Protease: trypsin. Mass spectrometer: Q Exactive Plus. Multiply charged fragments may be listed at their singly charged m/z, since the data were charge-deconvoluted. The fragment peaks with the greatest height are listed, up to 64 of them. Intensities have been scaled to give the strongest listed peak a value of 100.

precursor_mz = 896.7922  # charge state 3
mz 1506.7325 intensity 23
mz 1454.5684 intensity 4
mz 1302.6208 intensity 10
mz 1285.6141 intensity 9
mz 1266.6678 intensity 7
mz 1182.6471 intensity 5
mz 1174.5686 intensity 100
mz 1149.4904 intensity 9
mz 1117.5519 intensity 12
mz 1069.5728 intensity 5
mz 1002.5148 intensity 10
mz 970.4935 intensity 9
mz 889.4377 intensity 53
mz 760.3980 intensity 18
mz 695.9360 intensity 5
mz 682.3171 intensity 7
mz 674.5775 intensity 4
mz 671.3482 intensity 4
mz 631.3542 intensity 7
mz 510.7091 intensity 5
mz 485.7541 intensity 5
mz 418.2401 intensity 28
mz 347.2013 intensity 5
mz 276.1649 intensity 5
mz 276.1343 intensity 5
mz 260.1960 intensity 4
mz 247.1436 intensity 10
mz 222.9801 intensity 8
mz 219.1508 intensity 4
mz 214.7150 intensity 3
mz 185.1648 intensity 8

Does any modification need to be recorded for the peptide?
Yes. On the peptide: acetylation on the N-terminus.

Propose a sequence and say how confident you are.
[Acetyl]-SKNNNVTIGVLGFQGDIEENVAATR, 0.90; else SK[Acetyl]NNNVTIGVLGFQGDIEENVAATR, 0.10
The doubt is over which residue is modified.

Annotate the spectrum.
276.1343 int(FQ), 276.1649 y2, 347.2013 y3, 418.2401 y4, 485.7541 b9(2+), 631.3542 y6, 682.3171 b6-17, 760.3980 y7, 889.4377 y8, 970.4935 b9, 1002.5148 y9, 1069.5728 b10, 1117.5519 y10, 1174.5686 y11, 1182.6471 b11, 1285.6141 y12-17, 1302.6208 y12, 1506.7325 y14

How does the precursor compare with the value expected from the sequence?
Theory gives m/z 896.7911; the error is then +1.2 ppm.

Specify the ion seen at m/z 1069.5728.
The signal at m/z 1069.5728 is annotated b10: the first 10 residues (SKNNNVTIGV), charge 1+.